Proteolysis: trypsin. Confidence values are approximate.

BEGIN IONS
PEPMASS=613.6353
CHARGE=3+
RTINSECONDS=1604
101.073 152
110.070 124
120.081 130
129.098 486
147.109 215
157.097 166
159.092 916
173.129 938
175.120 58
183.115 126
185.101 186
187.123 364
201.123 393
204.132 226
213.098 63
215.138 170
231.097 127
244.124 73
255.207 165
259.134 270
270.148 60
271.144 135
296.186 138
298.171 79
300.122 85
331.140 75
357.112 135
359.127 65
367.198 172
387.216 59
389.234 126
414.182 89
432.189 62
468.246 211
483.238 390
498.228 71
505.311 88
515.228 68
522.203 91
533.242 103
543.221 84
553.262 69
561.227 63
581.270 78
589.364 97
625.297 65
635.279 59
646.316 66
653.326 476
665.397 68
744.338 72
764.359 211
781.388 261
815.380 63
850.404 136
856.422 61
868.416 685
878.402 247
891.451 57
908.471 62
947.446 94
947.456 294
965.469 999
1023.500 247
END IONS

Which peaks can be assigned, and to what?
y2+ +GK at 204.132, y3+ +Y at 367.198, y4+ +T at 468.246, y6+ +GQ at 653.326, y7+ +Q at 781.388, y8+ +S at 868.416, y9+ +P at 965.469, y9++ at 483.238, b2+ +VT at 201.123, y7-NH3+ at 764.359, y8-H2O+ at 850.404, y9-H2O+ at 947.456, b2-H2O+ at 183.115, b8-H2O+ at 856.422, a2+ at 173.129, int TI at 215.138, int TE at 231.097, int SGW at 331.140, int PSQGQ at 498.228, imm. W at 159.092

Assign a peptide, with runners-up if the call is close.
  VTITESGWPSQGQTYGK: very high

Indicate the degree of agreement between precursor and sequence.
Taking 613.6355 as the calculated m/z, the error equals -0.3 ppm.

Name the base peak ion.
The ion y9+ accounts for m/z 965.469: the last 9 residues (PSQGQTYGK), charge 1+.